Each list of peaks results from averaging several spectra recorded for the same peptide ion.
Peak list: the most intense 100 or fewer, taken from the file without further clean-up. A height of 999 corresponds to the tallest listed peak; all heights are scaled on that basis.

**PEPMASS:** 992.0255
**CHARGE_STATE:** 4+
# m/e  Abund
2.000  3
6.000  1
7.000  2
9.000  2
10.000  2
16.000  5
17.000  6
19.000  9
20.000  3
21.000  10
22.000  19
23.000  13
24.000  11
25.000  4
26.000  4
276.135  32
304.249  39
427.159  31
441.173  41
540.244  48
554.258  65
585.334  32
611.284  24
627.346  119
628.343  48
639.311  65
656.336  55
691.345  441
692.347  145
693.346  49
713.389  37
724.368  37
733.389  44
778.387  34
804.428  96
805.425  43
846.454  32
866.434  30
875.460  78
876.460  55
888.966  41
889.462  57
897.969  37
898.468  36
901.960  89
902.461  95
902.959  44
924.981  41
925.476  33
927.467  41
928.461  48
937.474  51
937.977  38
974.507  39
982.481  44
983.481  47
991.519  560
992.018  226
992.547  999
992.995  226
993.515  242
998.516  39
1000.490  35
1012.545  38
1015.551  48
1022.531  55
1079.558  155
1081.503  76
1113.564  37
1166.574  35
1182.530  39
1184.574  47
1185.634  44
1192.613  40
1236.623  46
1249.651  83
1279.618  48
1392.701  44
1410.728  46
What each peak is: 276.135 (int(GFA)) | 427.159 (b6-NH3) | 441.173 (int(PDGGN)) | 540.244 (b7-NH3) | 554.258 (int(PDGGNI)) | 627.346 (y6-CH4SO) | 628.343 (a8) | 639.311 (b8-NH3) | 656.336 (b8) | 691.345 (y6) | 692.347 (y6+i) | 693.346 (y6+2i) | 804.428 (y7) | 805.425 (y7+i) | 866.434 (b10-NH3) | 875.460 (y8) | 876.460 (y8+i) | 901.960 (y18(2+)) | 902.461 (y18(2+)+i) | 902.959 (y18(2+)+2i) | 928.461 (y19-H2O(2+)) | 937.474 (y19(2+)) | 937.977 (y19(2+)+i) | 992.018 (prec(4+)) | 1015.551 (y10-CH4SO) | 1022.531 (y9) | 1079.558 (y10) | 1249.651 (y12) | 1279.618 (b14-NH3) | 1392.701 (b15-NH3)
Possible identities:
* GNSGGALVNLNGELIGINTAILAPDGGNIGIGFAIPSNM[Oxidation]VK (fairly confident, 90%)
PTMs: oxidation on M39 | Molecular formula: C173H286N48O56S | Matched intensity: 42% | Bonds covered: 9 of 40 | Source protein: Periplasmic serine endoprotease DegP (degP, P0C0V0) | Location: 234-274 | Protein's organism: Escherichia coli | Order taken from the database: G1-V8, N9-L22, P24-I29, G30-I31, P36-K41

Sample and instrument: The biological source of the sample is Escherichia coli. Dissociation method: HCD.